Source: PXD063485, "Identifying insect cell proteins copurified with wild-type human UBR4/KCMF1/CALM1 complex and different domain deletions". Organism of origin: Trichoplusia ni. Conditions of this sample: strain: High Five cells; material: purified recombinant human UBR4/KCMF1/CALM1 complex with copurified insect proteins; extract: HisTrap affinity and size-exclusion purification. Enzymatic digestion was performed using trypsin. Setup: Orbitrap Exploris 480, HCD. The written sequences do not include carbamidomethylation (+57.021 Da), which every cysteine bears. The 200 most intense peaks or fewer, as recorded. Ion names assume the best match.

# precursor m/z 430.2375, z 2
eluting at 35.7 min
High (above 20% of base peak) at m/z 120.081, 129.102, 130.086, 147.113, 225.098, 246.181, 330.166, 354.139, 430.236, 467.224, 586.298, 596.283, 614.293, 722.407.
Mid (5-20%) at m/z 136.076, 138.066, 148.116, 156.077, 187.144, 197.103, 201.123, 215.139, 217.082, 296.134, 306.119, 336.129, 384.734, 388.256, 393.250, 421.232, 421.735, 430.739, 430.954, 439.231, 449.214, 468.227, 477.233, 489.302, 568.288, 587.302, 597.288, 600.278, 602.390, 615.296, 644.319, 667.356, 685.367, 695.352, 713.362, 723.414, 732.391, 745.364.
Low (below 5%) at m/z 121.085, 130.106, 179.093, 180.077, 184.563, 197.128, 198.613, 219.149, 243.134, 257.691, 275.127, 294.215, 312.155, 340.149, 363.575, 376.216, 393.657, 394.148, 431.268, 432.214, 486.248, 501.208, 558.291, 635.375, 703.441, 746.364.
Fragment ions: 147.11 y1 +K; 246.18 y2 +V; 393.25 y3 +F; 635.38 y5 +EL; 722.41 y6 +S; 225.10 b2 +HS; 354.14 b3 +E; 467.22 b4 +L; 614.29 b5 +F; 713.36 b6 +V; 129.10 y1-H2O; 130.09 y1-NH3; 489.30 y4-NH3; 336.13 b3-H2O; 449.21 b4-H2O; 596.28 b5-H2O; 695.35 b6-H2O; 197.10 a2; 439.23 a4; 586.30 a5; 685.37 a6; 421.23 parent-H2O++; 430.24 parent++; 215.14 internal EL-CO; 217.08 internal SE; 243.13 internal EL; 312.16 internal SEL-H2O; 330.17 internal SEL; 477.23 internal SELF; 120.08 immonium F; 121.09 immonium F isotope; 130.11 y1-H2O isotope; 148.12 y1 isotope; 421.74 parent-H2O++ isotope; 430.74 parent++ isotope; 468.23 b4 isotope; 587.30 a5 isotope; 597.29 b5-H2O isotope; 615.30 b5 isotope; 723.41 y6 isotope
Possible peptides:
* HSELFVK (confident, 99%)
Modified residues: none
Elemental formula: C40H62N10O11
From protein: Protein split ends isoform X1 (LOC113492996, A0A7E5VE49)
Precursor neutral mass: 858.460 Da
Order taken from the database: none